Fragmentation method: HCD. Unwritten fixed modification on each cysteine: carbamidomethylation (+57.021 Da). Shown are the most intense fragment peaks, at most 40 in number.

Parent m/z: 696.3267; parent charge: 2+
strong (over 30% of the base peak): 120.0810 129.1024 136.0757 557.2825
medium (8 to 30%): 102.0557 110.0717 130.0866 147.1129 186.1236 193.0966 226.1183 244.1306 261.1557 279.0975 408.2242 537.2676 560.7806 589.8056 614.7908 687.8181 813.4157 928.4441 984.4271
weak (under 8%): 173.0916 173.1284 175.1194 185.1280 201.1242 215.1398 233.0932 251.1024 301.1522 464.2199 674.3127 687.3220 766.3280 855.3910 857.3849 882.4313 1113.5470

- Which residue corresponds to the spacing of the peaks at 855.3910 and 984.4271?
  Observed difference: 129.0361. Matching residue: glutamate (E). Residue mass: 129.0426.

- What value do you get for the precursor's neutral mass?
  1390.639 Da, obtained as 2 × (m/z − 1.00728).

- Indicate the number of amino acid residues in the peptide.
  11 residues in total.

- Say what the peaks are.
  147.11 (y1 +K); 261.16 (y2 +N); 408.22 (y3 +F); 537.27 (y4 +E); 813.42 (y6 +YI); 928.44 (y7 +D); 1113.55 (y9 +GK); 557.28 (y9 2+); 614.79 (y10 2+ +D); 279.10 (b2 +YD); 464.22 (b4 +GK); 855.39 (b7 +DYI); 984.43 (b8 +E); 129.10 (y1-H2O); 130.09 (y1-NH3); 244.13 (y2-NH3); 251.10 (a2); 687.32 (precursor-H2O 2+); 687.82 (precursor-NH3 2+); 186.12 (int. GK); 301.15 (int. DGK); 102.06 (imm(E)); 120.08 (imm(F)); 136.08 (imm(Y))

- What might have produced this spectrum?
  YDGKDYIEFNK
ID confidence: almost certain

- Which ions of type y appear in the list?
  y1, y2, y3, y4, y6, y7, y9 and y10.

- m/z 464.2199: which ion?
  Peak at m/z 464.2199, assigned b4: the first 4 residues (YDGK), charge 1+.

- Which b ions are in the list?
  b2, b4, b7 and b8.